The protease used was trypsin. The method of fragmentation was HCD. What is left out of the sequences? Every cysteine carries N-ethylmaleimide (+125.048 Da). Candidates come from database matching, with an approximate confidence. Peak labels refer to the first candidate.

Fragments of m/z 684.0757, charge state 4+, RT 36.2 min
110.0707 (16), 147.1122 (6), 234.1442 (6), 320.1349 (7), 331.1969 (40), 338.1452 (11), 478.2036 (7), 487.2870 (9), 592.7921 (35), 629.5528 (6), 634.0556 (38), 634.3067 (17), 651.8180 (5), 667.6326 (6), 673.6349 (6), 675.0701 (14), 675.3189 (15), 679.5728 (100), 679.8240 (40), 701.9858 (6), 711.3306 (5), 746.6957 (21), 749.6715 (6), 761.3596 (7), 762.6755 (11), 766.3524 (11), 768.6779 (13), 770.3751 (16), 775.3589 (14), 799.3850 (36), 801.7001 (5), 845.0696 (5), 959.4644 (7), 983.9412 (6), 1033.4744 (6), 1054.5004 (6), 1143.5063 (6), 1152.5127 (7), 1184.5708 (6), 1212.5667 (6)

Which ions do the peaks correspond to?
147.1122 -> y1 | 234.1442 -> y2 | 331.1969 -> y3 | 487.2870 -> y5 | 959.4644 -> y9 | 1184.5708 -> y11 | 592.7921 -> y11(2+) | 746.6957 -> y21(3+) | 770.3751 -> y22(3+) | 799.3850 -> y23(3+) | 845.0696 -> y24(3+) | 634.0556 -> y24(4+) | 651.8180 -> y25(4+) | 338.1452 -> b3 | 775.3589 -> b15(2+) | 673.6349 -> b19(3+) | 711.3306 -> b20(3+) | 749.6715 -> b21(3+) | 1152.5127 -> b22(2+) | 768.6779 -> b22(3+) | 801.7001 -> b23(3+) | 320.1349 -> b3-18 | 478.2036 -> b5-18 | 766.3524 -> b15-18(2+) | 1143.5063 -> b22-18(2+) | 679.5728 -> prec-18(4+) | 679.8240 -> prec-17(4+) | 110.0707 -> immonium H | 634.3067 -> y24(4+) M+1

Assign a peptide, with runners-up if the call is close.
1. EAHSAPSSRPGSTFHPQDELDGVPSK, 99%